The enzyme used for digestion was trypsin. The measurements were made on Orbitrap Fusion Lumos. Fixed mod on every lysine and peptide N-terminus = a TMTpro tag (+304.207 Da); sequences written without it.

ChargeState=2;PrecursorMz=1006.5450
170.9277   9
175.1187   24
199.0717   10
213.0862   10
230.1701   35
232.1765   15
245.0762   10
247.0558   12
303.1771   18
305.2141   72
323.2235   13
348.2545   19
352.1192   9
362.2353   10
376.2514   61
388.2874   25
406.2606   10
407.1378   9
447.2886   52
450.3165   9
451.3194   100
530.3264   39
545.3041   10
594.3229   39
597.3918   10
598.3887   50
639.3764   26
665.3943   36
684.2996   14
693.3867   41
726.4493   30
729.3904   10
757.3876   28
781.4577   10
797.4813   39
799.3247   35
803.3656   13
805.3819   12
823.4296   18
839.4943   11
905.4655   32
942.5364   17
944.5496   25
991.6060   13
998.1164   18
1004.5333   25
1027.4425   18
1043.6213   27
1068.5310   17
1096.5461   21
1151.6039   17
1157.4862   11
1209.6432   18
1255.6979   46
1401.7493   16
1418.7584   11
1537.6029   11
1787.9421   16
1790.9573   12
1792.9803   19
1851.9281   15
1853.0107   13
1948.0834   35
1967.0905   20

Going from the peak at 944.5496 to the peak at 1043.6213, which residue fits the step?
Measured gap 99.0717 versus residue mass 99.0684: a match to valine (V).

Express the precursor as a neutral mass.
Multiplying (m/z − 1.00728) by 2 gives a neutral mass of 2011.075 Da.

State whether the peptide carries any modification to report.
Yes, it is modified: oxidation on M3.

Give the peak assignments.
y1 = 451.32; whole tag = 305.21; b1 = 376.25; b2 = 447.29; y2 = 598.39; y8 = 1255.70; b4-CH4SO = 693.39; b3-CH4SO = 530.33; b3 = 594.32; y4 = 797.48; b6-CH4SO = 905.47; y3 = 726.45; b4 = 757.39; y6 = 1043.62; y5 = 944.55; b7-CH4SO = 1004.53; a1 = 348.25; b7 = 1068.53; b8-CH4SO = 1151.60; y9-NH3 = 1401.75; y9 = 1418.76; a4 = 729.39

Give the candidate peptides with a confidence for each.
#1 AAM[Oxidation]YPDVFAQFK (confident, 99%)

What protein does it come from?
Pyruvate carboxylase, mitochondrial (Pc, Q05920), residues 1010 to 1021; it is shared, with other genes numbering 1.